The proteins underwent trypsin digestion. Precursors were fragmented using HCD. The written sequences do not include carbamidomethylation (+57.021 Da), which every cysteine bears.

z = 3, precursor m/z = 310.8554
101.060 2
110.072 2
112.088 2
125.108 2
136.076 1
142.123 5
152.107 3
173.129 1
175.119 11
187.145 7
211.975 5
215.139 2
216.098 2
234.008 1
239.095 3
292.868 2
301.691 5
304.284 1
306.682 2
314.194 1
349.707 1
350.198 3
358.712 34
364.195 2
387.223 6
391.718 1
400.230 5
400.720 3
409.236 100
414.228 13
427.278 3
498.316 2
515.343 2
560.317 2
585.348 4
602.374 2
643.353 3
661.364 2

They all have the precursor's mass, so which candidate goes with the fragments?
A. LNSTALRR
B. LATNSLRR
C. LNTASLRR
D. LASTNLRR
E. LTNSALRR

E - LTNSALRR. Matches (b and y ions) = 3 for A, 2 for B, 4 for C, 2 for D and 7 for E.

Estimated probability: 99%
Peak annotations:
409.236	y7++
358.712	y6++
175.119	y1
187.145	a2
400.230	y7-H2O++
301.691	y5++
585.348	y5-NH3
427.278	y3-NH3
400.720	y7-NH3++
350.198	y6-NH3++
602.374	y5
498.316	y4-NH3
112.088	immonium R-NH3
215.139	b2
216.098	TN internal
515.343	y4
314.194	y2-NH3
349.707	y6-H2O++